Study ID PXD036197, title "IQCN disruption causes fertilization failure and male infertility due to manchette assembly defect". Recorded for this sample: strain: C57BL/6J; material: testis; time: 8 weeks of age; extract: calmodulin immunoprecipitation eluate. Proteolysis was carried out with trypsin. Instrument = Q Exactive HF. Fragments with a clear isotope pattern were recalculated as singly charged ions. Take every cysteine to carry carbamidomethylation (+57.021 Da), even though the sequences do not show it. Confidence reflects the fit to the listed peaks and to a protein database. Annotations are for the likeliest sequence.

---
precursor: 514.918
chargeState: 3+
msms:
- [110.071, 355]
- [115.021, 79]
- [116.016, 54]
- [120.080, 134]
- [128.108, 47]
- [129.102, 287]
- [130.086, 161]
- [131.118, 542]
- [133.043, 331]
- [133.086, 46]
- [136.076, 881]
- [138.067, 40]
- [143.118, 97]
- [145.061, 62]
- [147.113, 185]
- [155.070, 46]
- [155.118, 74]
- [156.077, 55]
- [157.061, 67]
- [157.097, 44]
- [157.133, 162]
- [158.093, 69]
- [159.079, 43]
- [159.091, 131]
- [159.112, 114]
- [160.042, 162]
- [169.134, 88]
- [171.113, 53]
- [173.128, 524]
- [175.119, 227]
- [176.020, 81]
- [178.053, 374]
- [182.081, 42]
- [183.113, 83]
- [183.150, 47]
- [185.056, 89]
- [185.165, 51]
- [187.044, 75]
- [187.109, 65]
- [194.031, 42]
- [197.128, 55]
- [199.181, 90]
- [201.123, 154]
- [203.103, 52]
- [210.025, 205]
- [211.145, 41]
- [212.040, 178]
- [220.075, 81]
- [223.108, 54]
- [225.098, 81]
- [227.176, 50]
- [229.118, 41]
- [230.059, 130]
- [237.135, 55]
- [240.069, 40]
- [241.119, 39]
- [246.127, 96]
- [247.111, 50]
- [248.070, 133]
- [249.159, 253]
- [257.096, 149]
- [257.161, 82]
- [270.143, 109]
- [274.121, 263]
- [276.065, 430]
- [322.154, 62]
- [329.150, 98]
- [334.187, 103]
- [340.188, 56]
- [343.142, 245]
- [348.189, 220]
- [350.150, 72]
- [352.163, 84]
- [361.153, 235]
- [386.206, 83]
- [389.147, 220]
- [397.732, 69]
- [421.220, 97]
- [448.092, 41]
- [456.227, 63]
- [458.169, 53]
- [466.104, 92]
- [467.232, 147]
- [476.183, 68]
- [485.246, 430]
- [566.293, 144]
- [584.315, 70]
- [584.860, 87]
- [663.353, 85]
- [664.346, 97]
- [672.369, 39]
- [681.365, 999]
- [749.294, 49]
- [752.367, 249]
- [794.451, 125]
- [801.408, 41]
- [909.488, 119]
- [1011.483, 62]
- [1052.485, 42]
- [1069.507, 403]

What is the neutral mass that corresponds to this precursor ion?
It comes to 1541.732 Da, via (m/z − 1.00728) × 3.

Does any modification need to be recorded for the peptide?
None to report.

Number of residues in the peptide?
Length: 13 residues.

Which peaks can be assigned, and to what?
m/z 681.365: y6
m/z 485.246: y4
m/z 1069.507: y9
m/z 110.071: imm H
m/z 133.043: imm C(cam)
m/z 129.102: y1-H2O
m/z 274.121: b2
m/z 343.142: b3-H2O
m/z 361.153: b3
m/z 389.147: internal ICD
m/z 348.189: y3
m/z 147.113: y1
m/z 130.086: y1-NH3
m/z 467.232: y4-H2O
m/z 794.451: y7
m/z 334.187: internal PVH
m/z 664.346: y6-NH3
m/z 421.220: internal PVHS
m/z 246.127: a2
m/z 663.353: y6-H2O
m/z 584.315: y5
m/z 397.732: y7++
m/z 476.183: internal SICD
m/z 456.227: b4-H2O
m/z 749.294: b6
m/z 1052.485: y9-NH3

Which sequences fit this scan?
LCSICDLPVHSNK (0.99)